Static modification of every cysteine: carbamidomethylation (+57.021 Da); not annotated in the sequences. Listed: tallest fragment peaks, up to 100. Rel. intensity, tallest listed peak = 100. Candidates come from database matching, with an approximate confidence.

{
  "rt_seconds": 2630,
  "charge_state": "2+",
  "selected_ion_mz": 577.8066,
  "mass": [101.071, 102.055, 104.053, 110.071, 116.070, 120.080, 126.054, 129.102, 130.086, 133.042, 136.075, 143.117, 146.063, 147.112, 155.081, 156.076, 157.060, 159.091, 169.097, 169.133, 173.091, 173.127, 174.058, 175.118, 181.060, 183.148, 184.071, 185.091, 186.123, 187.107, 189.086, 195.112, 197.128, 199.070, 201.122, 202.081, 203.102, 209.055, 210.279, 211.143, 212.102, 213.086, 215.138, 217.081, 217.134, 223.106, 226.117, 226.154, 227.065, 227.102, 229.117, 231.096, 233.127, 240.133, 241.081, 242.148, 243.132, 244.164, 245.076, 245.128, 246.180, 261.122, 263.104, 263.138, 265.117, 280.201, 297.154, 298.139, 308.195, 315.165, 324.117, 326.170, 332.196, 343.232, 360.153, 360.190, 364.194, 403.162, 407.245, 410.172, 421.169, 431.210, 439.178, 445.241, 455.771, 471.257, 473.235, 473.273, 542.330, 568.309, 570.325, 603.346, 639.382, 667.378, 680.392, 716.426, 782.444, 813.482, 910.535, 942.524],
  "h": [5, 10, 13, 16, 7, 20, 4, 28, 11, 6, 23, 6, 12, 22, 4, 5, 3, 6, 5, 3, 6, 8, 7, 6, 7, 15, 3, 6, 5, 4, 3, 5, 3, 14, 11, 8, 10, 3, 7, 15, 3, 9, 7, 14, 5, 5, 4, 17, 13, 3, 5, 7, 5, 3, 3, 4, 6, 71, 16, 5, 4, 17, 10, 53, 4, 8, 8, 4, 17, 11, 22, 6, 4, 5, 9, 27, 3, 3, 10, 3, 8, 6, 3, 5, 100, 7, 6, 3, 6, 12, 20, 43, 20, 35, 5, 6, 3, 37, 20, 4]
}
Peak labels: 147.112 = y1, 244.164 = y2, 343.232 = y3, 603.346 = y5, 716.426 = y6, 813.482 = y7, 407.245 = y7²⁺, 910.535 = y8, 455.771 = y8²⁺, 245.076 = b2, 439.178 = b4, 129.102 = y1-H2O, 130.086 = y1-NH3, 226.154 = y2-H2O, 227.065 = b2-H2O, 324.117 = b3-H2O, 421.169 = b4-H2O, 102.055 = a1, 217.081 = a2, 308.195 = PPL internal, 360.190 = PYV internal, 471.257 = PLPY internal, 473.273 = LPYV internal, 568.309 = PPLPY internal, 570.325 = PLPYV internal, 667.378 = PPLPYV internal, 136.075 = Imm-Y
Peptide: EDPPLPYVPK
Confidence: 99%
Runners-up: none
Bond coverage: 7 of 9
Peptide ends: one end was not made by the enzyme

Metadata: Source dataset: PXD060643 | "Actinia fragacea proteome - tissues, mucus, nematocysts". This sample is of Actinia fragacea origin. Proteins were proteolysed with trypsin. Fragment spectra were generated by HCD and measured on Q Exactive HF.